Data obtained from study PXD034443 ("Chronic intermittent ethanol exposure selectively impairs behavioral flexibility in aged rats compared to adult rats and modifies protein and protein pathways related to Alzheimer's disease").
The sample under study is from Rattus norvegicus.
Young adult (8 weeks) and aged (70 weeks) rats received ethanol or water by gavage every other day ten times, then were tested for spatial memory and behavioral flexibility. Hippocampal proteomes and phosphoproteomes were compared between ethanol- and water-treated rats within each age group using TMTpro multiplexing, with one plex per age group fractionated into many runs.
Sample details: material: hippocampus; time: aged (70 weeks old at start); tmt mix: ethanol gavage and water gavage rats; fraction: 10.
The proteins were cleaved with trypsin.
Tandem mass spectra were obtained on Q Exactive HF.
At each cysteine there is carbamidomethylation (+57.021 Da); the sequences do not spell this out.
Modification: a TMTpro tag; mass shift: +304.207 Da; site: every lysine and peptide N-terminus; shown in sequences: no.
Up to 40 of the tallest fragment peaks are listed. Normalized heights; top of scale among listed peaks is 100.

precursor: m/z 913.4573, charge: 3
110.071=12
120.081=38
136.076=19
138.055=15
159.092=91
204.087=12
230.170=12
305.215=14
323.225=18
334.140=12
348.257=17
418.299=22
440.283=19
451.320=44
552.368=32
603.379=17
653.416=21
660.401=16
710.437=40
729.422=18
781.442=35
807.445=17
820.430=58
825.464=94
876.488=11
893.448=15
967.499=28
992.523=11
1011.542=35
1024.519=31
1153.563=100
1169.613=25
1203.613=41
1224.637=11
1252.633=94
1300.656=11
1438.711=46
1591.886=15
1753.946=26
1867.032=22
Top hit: LGQGCFGEVWMGTWN[Deamidated]GTTK
Confidence: 99%
Mods: deamidation on N15
Explained intensity: 72%
Cleavages seen: 16 of 18
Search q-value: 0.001
Source protein: Tyrosine-protein kinase Yes (Yes1, F1LM93)
Position in protein: 281-299
Residues the ladder does not order: G2-Q3, G12-T13
Fragment matches:
1153.563 → b8
1252.633 → b9
825.464 → y5
159.092 → W immonium
820.430 → b5
1438.711 → b10
451.320 → y1
710.437 → y4
120.081 → F immonium
1011.542 → y6
552.368 → y2
1024.519 → b7
967.499 → b6
1169.613 → y8
418.299 → b1
653.416 → y3
603.379 → b3
660.401 → b4
305.215 → intact tag
334.140 → FGE internal
1300.656 → y9
1224.637 → a9